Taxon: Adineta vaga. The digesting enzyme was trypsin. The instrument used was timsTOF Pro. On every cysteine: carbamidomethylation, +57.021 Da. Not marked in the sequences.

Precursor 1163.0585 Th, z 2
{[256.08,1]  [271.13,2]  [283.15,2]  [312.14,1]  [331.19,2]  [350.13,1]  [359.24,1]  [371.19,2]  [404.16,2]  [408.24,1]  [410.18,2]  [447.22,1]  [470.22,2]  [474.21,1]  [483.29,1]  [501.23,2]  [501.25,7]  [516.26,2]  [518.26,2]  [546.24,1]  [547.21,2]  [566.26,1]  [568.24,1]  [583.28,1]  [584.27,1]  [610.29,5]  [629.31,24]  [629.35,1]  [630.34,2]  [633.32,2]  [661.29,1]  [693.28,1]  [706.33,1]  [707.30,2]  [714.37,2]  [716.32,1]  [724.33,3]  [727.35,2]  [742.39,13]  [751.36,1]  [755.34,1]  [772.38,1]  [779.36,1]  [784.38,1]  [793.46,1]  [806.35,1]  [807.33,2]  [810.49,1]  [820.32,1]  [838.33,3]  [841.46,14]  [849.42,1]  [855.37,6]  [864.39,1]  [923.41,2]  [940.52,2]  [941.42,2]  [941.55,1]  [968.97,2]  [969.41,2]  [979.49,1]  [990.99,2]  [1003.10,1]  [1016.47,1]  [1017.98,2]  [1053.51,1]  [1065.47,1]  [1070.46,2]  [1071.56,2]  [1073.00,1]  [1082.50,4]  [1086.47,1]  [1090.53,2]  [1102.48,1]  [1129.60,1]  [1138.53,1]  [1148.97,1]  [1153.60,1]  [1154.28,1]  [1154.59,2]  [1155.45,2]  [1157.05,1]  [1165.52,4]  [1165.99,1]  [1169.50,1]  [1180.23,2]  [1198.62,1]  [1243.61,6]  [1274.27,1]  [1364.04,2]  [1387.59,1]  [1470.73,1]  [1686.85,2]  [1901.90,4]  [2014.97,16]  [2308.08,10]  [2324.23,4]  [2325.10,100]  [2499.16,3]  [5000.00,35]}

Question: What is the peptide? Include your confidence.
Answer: FYLGENMNIDGMVVLQYYR
Certainty: confident, 99%

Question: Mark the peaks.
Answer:
283.15 → a(2)
501.25 → y(3)
610.29 → b(5)
629.31 → y(4)
706.33 → b(6)-H2O
707.30 → b(6)-NH3
724.33 → b(6)
742.39 → y(5)
838.33 → b(7)-NH3
841.46 → y(6)
849.42 → y(14)-H2O 2+
855.37 → b(7)
940.52 → y(7)
941.42 → a(8)
969.41 → b(8)
1065.47 → b(9)-NH3
1071.56 → y(8)
1082.50 → b(9)
1243.61 → y(10)
1470.73 → y(12)
1901.90 → y(16)
2014.97 → y(17)
2325.10 → parent

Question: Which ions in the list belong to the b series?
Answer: b5, b6, b7, b8 and b9.

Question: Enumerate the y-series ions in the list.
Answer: y3, y4, y5, y6, y7, y8, y10, y12, y16 and y17.

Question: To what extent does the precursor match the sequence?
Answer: By calculation the m/z is 1163.0558, which means an error of +2.4 ppm.